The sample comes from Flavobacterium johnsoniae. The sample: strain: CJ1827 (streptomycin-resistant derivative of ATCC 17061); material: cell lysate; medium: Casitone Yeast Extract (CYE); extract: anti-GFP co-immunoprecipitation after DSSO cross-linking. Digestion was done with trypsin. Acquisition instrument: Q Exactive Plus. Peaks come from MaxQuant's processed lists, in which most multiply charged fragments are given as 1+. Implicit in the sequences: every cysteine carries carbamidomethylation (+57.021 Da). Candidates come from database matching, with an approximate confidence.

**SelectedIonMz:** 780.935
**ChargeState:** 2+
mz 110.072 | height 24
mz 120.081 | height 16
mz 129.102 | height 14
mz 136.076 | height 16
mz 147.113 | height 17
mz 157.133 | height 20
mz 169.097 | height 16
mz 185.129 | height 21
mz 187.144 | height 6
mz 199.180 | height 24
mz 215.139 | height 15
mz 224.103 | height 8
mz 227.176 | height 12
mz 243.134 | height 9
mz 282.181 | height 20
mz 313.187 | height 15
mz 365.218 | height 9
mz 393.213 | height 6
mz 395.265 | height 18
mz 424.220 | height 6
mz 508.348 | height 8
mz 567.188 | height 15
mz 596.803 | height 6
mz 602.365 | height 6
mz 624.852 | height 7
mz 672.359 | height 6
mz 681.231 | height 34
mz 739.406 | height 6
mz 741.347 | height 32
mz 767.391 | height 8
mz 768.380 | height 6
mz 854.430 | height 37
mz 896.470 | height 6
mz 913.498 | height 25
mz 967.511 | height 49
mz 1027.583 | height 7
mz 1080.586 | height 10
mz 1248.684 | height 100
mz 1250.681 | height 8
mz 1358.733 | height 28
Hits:
#1 IAQPAIIISTENYK, probability 0.99
PTMs: none
Chemical formula: C71H117N17O22
Share of listed intensity explained: 68%
Source protein: Protein involved in gliding motility SprE (SAMN05444388_101895, A0A1M5HKA0)
Position in protein: 840-853
Order taken from the database: I1-A2, P4-A5, S9-E11, N12-Y13
Assignments: y1-H2O at 129.10, immonium Y at 136.08, y1 at 147.11, a2 at 157.13, int PA at 169.10, b2 at 185.13, int II-CO at 199.18, int II at 227.18, int PAI at 282.18, b3 at 313.19, b4-NH3 at 393.21, int PAII at 395.27, y3 at 424.22, int PAIII at 508.35, y11²⁺ at 624.85, y6 at 741.35, y7 at 854.43, y8 at 967.51, y9 at 1080.59, y11 at 1248.68, y12-H2O at 1358.73